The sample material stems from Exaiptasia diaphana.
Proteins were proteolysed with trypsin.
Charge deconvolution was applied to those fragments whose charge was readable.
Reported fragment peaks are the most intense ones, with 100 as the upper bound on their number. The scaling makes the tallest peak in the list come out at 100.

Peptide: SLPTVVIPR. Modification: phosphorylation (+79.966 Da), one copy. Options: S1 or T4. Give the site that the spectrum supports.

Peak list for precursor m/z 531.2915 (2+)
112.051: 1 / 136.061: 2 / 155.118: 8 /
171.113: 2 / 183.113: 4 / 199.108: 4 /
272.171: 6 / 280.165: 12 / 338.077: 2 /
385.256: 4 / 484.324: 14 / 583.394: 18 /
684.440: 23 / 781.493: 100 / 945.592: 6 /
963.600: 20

The answer is S1, corresponding to S[Phospho]LPTVVIPR. For y6+ at 684.440 and y7+ at 781.493, S1 gives a match and placement on T4 gives none.

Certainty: almost certain
Peak annotations:
272.171,y2+
385.256,y3+
484.324,y4+
583.394,y5+
684.440,y6+
781.493,y7+
183.113,b2-H3PO4+
280.165,b3-H3PO4+
171.113,PT-CO internal
199.108,PT internal